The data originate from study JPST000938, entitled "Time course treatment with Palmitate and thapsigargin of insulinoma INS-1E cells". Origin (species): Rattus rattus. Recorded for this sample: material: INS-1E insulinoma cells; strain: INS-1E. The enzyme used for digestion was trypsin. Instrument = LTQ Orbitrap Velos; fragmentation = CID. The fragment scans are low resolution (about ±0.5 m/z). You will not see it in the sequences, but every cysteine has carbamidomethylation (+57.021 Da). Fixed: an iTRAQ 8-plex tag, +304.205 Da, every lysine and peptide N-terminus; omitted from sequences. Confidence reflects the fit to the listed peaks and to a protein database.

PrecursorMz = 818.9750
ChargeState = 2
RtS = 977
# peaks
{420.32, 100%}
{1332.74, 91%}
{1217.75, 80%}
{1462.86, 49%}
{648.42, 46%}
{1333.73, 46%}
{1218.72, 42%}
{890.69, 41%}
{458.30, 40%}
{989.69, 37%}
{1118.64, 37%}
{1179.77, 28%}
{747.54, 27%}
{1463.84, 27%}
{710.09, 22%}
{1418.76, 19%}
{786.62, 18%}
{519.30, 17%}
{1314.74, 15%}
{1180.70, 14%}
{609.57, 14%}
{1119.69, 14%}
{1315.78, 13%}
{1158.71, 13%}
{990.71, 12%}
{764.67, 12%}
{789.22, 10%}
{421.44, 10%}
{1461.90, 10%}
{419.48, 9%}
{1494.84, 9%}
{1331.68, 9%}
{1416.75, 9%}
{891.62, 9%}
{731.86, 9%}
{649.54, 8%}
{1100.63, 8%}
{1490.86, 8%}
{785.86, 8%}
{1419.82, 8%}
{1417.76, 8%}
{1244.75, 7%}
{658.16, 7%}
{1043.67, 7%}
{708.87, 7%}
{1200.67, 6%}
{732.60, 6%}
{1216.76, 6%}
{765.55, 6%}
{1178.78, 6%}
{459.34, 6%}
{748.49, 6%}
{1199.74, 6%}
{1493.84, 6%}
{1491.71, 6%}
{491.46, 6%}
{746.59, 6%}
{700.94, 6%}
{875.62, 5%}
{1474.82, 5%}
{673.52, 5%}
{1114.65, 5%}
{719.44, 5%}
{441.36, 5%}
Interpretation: DVEVKPADR
Certainty: 99%
Mods: only the fixed ones | Formula: C57[13C]14H121N19[15N]2O22 | Mass error: -3.1 ppm | Intensity explained: 61% | Cleavages seen: 6 of 8 | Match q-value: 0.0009 | Residues whose order the peaks leave open: P6-D8
Annotation: b1 at 420.32, y8 at 1217.75, b8 at 1462.86, b3 at 648.42, y8 13C at 1218.72, y5 at 890.69, y4 at 458.30, y6 at 989.69, y7 at 1118.64, b5 at 1179.77, b4 at 747.54, b8 13C at 1463.84, b2 at 519.30, b5 13C at 1180.70, y8++ at 609.57, y7 13C at 1119.69, y6 13C at 990.71, b1 13C at 421.44, y5 13C at 891.62, b3 13C at 649.54, y7-H2O at 1100.63, y8-NH3 at 1200.67, y4 13C at 459.34, b4 13C at 748.49, y8-H2O at 1199.74, a2 at 491.46, a4 at 719.44, y4-NH3 at 441.36